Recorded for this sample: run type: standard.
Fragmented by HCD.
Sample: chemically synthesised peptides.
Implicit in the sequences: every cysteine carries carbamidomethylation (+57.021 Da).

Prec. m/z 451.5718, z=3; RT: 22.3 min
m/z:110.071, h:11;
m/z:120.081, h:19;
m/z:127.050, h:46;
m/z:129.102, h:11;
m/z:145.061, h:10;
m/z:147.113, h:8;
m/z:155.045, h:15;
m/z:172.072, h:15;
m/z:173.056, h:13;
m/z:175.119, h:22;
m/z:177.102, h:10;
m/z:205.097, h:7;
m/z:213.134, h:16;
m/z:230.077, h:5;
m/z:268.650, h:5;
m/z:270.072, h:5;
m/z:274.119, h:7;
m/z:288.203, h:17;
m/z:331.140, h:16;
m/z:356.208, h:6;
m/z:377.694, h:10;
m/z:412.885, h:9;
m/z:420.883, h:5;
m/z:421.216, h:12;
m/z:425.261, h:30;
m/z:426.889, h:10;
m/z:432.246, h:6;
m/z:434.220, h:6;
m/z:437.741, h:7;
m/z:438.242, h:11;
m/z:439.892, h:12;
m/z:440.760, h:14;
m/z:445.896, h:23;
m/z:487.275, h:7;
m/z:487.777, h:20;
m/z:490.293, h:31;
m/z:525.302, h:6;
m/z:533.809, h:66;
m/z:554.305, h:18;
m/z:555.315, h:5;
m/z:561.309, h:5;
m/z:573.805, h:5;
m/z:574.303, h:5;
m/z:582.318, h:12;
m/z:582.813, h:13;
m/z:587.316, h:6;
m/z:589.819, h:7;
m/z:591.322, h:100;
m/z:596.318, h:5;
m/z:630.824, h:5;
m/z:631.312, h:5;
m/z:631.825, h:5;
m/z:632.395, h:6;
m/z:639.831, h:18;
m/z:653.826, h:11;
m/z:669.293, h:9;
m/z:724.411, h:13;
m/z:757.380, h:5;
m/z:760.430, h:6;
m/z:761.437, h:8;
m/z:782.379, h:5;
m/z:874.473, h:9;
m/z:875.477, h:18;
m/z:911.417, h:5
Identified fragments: 175.119 = y_1 +R, 288.203 = y_2 +L, 425.261 = y_3 +H, 213.134 = y_3 2+, 554.305 = y_4 +E, 724.411 = y_6 +GL, 440.760 = y_7 2+ +R, 490.293 = y_8 2+ +V, 533.809 = y_9 2+ +S, 356.208 = y_9 3+, 591.322 = y_10 2+ +D, 172.072 = b_2 +GN, 268.650 = y_4-H2O 2+, 432.246 = y_7-NH3 2+, 582.318 = y_10-H2O 2+, 582.813 = y_10-NH3 2+, 639.831 = y_11-NH3 2+, 155.045 = b_2-NH3, 270.072 = b_3-NH3, 669.293 = b_7-NH3, 782.379 = b_8-NH3, 911.417 = b_9-NH3, 445.896 = parent-NH3 3+, 230.077 = internal ND, 110.071 = imm H
Assignment: GNDSVRGLEHLR (confidence 99%)
Modified residues: none; Elemental formula: C55H93N21O19; Error: -1.5 ppm; Intensity explained: 56%; Bonds covered: 9 of 11; Residues the ladder does not order: G1-N2, G7-L8